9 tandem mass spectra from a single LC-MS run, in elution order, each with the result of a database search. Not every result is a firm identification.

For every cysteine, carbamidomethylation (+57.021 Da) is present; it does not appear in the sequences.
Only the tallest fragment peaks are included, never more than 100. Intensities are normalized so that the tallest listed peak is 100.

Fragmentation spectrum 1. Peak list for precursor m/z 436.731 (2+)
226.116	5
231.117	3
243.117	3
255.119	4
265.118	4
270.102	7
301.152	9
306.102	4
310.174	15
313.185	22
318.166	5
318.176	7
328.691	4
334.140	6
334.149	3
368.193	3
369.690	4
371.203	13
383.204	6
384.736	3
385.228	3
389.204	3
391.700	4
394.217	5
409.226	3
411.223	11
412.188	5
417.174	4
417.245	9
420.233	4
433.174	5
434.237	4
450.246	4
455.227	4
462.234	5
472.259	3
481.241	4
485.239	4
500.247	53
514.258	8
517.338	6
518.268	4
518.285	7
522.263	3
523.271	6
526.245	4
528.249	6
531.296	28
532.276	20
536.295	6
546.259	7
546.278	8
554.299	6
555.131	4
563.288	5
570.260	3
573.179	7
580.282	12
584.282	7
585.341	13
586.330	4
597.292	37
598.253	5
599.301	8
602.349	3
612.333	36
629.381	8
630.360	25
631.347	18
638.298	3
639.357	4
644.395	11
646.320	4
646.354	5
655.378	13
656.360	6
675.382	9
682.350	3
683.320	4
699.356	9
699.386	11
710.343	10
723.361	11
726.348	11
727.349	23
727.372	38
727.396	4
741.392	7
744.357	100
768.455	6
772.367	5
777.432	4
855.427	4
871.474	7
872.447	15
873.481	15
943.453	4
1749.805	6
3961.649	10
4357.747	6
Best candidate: KFGETYK
P(correct): 65%
Peak assignments:
* 744.357 = y6
* 597.292 = y5
* 872.447 = p
* 310.174 = y2
* 411.223 = y3
* 726.348 = b6
* 546.259 = b5-NH3
* 334.140 = internal FGE
* 462.234 = b4
* 563.288 = b5
* 434.237 = a4
* 522.263 = y4-H2O

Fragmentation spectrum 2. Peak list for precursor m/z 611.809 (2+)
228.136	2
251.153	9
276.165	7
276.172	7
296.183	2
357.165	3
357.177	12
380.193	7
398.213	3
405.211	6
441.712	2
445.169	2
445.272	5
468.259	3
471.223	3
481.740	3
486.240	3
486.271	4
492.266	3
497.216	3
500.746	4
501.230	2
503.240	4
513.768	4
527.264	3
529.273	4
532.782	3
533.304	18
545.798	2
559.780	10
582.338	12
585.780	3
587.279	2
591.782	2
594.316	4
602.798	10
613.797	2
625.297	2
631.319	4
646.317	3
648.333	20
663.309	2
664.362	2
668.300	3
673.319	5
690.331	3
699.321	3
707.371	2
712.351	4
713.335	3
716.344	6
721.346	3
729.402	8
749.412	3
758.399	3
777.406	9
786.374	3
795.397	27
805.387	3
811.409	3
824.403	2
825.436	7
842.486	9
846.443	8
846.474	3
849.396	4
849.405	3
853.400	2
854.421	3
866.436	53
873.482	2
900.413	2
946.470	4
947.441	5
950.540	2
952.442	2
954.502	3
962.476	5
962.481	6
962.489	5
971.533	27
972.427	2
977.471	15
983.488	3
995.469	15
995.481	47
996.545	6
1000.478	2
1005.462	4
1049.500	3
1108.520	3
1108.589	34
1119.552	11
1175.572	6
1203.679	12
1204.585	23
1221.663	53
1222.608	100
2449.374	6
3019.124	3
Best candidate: NLEAFDKETR
P(correct): 98%
Peak assignments:
* 1222.608 = p
* 866.436 = y7
* 995.481 = y8
* 795.397 = y6
* 648.333 = y5
* 533.304 = y4
* 977.471 = y8-H2O
* 357.177 = b3
* 602.798 = p-H2O++
* 276.165 = y2
* 405.211 = y3
* 947.441 = b8
* 849.405 = y7-NH3
* 228.136 = b2

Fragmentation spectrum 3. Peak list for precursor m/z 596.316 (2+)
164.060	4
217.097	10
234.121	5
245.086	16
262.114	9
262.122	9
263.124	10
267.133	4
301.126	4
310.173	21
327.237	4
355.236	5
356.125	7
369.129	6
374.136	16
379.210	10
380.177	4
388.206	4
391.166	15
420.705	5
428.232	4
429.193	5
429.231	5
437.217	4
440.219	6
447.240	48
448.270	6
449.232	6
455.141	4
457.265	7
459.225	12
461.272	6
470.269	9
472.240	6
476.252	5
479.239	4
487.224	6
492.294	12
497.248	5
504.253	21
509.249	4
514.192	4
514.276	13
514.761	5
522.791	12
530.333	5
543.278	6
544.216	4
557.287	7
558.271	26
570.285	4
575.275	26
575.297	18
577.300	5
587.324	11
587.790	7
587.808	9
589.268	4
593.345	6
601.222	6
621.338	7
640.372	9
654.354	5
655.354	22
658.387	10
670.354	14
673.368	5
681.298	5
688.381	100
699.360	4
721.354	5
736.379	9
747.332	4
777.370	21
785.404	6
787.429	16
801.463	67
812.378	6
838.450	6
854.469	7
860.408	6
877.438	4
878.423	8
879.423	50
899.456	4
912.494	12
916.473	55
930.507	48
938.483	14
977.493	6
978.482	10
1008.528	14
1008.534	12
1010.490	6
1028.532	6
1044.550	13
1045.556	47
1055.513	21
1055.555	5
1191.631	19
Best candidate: FNELLQHYK
P(correct): 98%
Peak assignments:
* 688.381 = y5
* 801.463 = y6
* 930.507 = y7
* 447.240 = y3
* 558.271 = y4-NH3
* 310.173 = y2
* 504.253 = b4
* 575.297 = y4
* 374.136 = b3-NH3
* 391.166 = b3
* 514.276 = y8-NH3++
* 1044.550 = y8
* 912.494 = y7-H2O
* 492.294 = internal LLQH
* 379.210 = internal LQH
* 262.122 = b2
* 587.790 = p-NH3++
* 557.287 = y4-H2O
* 487.224 = b4-NH3
* 429.193 = internal QHY
* 355.236 = internal LLQ
* 476.252 = a4
* 234.121 = a2

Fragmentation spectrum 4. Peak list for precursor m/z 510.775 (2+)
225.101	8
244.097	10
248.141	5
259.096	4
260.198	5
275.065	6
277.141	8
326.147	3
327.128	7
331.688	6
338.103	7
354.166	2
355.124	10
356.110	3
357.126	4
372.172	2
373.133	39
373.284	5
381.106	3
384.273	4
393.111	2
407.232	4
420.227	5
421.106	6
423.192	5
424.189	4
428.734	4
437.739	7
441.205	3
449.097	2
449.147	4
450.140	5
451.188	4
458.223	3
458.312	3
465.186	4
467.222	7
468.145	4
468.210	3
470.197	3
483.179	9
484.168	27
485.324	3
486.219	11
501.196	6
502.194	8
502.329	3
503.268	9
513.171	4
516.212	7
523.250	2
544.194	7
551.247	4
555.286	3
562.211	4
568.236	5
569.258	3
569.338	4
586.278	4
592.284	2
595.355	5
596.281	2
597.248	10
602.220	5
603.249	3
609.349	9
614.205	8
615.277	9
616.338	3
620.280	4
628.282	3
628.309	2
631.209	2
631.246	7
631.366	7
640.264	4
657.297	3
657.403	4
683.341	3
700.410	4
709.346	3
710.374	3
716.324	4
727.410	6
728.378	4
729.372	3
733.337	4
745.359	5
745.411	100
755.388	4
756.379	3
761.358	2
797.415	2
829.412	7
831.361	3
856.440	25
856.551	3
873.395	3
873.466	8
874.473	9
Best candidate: FQNEELLK
P(correct): 90%
Peak assignments:
* 745.411 = y6
* 856.440 = y7-NH3
* 486.219 = internal NEEL
* 502.194 = b4-NH3
* 873.466 = y7
* 631.246 = b5-NH3
* 631.366 = y5
* 501.196 = internal QNEE
* 727.410 = y6-H2O
* 373.284 = y3
* 248.141 = a2
* 260.198 = y2
* 428.734 = y7-NH3++
* 728.378 = y6-NH3
* 502.329 = y4
* 372.172 = b3-H2O
* 761.358 = b6

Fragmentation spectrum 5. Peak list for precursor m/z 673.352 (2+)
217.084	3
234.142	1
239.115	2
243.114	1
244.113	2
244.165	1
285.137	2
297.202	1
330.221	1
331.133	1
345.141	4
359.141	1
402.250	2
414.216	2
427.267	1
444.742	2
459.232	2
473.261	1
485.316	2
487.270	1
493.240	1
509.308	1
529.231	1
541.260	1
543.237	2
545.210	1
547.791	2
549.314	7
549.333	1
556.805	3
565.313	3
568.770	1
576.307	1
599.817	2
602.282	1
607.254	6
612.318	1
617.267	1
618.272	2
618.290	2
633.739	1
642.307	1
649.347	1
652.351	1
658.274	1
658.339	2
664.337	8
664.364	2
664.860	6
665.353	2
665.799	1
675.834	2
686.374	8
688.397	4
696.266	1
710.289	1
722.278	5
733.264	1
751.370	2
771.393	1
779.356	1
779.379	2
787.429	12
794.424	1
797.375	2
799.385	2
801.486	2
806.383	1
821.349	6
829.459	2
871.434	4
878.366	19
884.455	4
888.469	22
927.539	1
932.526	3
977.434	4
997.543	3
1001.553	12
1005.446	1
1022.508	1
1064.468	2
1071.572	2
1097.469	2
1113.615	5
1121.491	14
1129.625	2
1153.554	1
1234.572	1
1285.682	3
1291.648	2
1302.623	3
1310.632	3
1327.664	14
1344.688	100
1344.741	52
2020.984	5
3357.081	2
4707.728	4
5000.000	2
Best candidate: FHEMIIGQGVSK
P(correct): 75%
Peak assignments:
* 664.337 = p-H2O++
* 688.397 = y7
* 932.526 = y9
* 599.817 = y11++
* 285.137 = b2
* 801.486 = y8
* 771.393 = b6
* 545.210 = b4
* 234.142 = y2
Probably mixed in: ILGSVGVDCDNAK (2+, m/z 674.34): y5 607.254, y6 722.278, y7 821.349, y8 878.366, y9 977.434, y10 1064.468, y11 1121.491, y12 1234.572

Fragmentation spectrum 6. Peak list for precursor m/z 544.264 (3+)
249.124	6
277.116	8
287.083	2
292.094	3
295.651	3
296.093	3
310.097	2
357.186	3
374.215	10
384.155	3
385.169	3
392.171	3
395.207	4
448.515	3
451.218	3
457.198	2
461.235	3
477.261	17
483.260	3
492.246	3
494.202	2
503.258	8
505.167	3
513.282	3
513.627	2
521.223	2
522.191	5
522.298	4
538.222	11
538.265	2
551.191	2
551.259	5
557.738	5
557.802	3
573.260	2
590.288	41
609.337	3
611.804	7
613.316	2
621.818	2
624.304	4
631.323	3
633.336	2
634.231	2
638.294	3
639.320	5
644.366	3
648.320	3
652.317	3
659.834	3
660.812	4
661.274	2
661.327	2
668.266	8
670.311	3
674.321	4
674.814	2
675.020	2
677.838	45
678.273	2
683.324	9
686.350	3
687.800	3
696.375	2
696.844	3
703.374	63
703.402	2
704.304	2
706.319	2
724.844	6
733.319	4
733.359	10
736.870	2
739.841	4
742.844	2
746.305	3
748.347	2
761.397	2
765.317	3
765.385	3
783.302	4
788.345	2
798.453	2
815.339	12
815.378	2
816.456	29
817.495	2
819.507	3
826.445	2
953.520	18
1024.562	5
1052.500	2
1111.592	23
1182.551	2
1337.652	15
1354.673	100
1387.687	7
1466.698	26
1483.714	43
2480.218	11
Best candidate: FENESAHVISDVQR
P(correct): 50%
Other possibilities: FENESAHIVSDVQR - 30%
Two adjacent residues could be the other way round.
Peak assignments under the best match:
* 1354.673 = y12
* 677.838 = y12++
* 1483.714 = y13
* 816.456 = y7
* 1466.698 = y13-NH3
* 1111.592 = y10
* 953.520 = y8
* 477.261 = y8++
* 1337.652 = y12-NH3
* 815.339 = b7
* 733.359 = y13-H2O++
* 277.116 = b2
* 611.804 = y11-H2O++
* 249.124 = a2
* 1024.562 = y9
* 395.207 = internal SAHV
* 538.265 = p-H2O+++
* 678.273 = b6
* 798.453 = y7-H2O

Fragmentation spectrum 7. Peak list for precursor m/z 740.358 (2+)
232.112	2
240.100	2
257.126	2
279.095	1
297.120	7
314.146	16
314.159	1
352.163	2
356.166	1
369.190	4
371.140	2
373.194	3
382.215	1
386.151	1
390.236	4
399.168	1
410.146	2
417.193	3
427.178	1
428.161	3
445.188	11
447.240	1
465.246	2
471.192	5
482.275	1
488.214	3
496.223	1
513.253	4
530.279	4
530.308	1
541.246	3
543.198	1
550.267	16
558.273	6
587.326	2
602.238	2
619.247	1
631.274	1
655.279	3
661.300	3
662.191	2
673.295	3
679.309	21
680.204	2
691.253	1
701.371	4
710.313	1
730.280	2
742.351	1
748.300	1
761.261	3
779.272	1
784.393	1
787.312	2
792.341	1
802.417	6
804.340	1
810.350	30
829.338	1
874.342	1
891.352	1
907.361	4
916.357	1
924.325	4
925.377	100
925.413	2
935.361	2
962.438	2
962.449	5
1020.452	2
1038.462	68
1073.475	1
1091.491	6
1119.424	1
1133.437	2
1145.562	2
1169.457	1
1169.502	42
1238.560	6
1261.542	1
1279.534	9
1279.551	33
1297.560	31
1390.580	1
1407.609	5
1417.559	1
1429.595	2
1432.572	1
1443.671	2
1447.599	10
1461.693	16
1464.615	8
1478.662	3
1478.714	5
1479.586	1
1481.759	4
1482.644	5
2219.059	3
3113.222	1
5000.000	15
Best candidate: QLFECNTGNQLR
P(correct): 90%
Peak assignments:
* 1238.560 = y10
* 802.417 = y7
* 1091.491 = y9
* 962.449 = y8
* 587.326 = y5
* 792.341 = b6
* 530.308 = y4
* 1073.475 = y9-H2O

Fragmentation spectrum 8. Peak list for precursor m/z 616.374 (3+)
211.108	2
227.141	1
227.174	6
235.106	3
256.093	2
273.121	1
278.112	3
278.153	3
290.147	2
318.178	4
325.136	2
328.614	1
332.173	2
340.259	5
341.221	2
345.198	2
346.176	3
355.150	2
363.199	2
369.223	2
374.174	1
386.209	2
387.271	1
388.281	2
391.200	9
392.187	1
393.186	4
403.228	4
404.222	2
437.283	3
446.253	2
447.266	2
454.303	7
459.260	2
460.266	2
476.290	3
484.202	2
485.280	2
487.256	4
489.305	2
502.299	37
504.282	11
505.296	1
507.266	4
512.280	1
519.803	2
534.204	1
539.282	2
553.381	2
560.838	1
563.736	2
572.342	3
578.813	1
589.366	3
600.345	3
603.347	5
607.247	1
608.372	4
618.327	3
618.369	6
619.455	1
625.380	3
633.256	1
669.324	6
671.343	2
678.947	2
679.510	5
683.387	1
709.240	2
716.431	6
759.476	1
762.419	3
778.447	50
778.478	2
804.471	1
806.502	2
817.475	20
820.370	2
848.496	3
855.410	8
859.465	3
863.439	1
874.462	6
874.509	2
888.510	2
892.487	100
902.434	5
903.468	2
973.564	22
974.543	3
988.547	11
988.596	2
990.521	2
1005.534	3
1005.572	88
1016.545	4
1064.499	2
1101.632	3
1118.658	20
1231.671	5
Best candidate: SLTWKILLNYLVLDR
P(correct): 80%
Peak assignments:
* 892.487 = y7
* 1005.572 = y8
* 778.447 = y6
* 502.299 = y4
* 1118.658 = y9
* 988.547 = y8-NH3
* 504.282 = internal LLNY
* 391.200 = internal LNY
* 454.303 = internal ILLN
* 227.174 = internal IL
* 340.259 = internal ILL
* 403.228 = y3
* 278.112 = internal NY
* 1101.632 = y9-NH3
* 290.147 = y2
* 341.221 = internal LLN
* 489.305 = internal YLVL
* 273.121 = y2-NH3

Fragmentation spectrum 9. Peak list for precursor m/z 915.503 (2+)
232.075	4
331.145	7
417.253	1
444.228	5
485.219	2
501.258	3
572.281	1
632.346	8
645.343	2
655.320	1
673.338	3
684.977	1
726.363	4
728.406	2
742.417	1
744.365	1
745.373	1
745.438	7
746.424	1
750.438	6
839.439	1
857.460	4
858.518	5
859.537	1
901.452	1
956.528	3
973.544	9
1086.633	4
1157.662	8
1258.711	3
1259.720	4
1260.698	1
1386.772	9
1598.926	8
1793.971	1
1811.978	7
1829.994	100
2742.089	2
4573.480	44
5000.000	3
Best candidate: SRGELSNIDEKIAELR
P(correct): 85%
Peak assignments:
* 1829.994 = p
* 973.544 = y8
* 858.518 = y7
* 857.460 = b8
* 726.363 = b7-H2O
* 1086.633 = y9
* 956.528 = y8-NH3
* 417.253 = y3

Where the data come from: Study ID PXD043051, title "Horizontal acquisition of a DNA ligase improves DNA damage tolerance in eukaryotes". This sample is of Adineta vaga origin. The protease here was trypsin. Acquisition instrument: timsTOF Pro.